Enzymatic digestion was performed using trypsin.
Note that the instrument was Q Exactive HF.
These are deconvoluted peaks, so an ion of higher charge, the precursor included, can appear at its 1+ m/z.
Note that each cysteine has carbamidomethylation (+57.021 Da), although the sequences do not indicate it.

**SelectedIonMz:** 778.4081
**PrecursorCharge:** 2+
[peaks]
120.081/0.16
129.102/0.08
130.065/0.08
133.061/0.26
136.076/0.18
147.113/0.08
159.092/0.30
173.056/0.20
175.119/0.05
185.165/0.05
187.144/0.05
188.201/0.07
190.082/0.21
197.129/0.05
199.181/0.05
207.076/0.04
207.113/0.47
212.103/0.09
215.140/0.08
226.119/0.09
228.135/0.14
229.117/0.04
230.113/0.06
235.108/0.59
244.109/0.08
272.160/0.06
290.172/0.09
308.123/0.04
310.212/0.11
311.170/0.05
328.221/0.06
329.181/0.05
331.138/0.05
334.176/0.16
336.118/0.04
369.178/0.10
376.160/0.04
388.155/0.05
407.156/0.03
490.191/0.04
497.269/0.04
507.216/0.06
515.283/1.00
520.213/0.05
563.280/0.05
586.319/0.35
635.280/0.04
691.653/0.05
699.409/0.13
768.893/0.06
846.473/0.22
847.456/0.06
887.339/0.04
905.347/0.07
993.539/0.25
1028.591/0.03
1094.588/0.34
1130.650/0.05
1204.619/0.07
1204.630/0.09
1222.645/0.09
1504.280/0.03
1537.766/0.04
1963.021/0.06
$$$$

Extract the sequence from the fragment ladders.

With a charge of 2+, the precursor at m/z 778.4081 amounts to 1554.802 Da as a neutral molecule.

y ions: C-terminus first, starting mass water plus a proton (19.018):
y1 147.113: +128.095 = K
y2 290.172: +143.059 = E(+14.02)
y4 515.283: +225.111 = possibly P + Q (order not shown)
y5 586.319: +71.036 = A
y6 699.409: +113.090 = L/I
y7 846.473: +147.064 = F
y8 993.539: +147.066 = F
y9 1094.588: +101.049 = T
y10 1222.645: +128.057 = Q
Gap between the last y ion and the whole peptide (MH+): 333.16 = possibly F + W (order not shown)

Reading from the N-terminal end, the b series starts at a proton (1.007):
b2 235.108: +234.101 = possibly A + Y, or F + S, or H + P (order not shown)
b3 334.176: +99.068 = V
b5 563.280: +229.104 = possibly Q + T (order not shown)

Result: [234.101]VQTFFLA[225.111]E[+14.0157]K, incomplete where a mass is shown. I and L are not distinguished.

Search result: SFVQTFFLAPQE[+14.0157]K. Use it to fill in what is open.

Gap 234.101 -> SF (234.100)
Gap 225.111 -> PQ (225.111)
Its calculated mass is 1554.808 Da, and the precursor gives 1554.802.

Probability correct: 90%
Assignments: [(120.081, "F immonium"), (129.102, "y1-H2O"), (147.113, "y1"), (207.113, "a2"), (212.103, "internal-QT-H2O"), (226.119, "internal-PQ"), (228.135, "internal-VQ"), (230.113, "internal-QT"), (235.108, "b2"), (272.160, "y2-H2O"), (290.172, "y2"), (311.170, "internal-VQT-H2O"), (329.181, "internal-VQT"), (334.176, "b3"), (369.178, "internal-PQE[+14.0157]"), (497.269, "y8²⁺"), (515.283, "y4"), (563.280, "b5"), (586.319, "y5"), (699.409, "y6"), (846.473, "y7"), (993.539, "y8"), (1094.588, "y9"), (1204.630, "y10-H2O"), (1222.645, "y10")]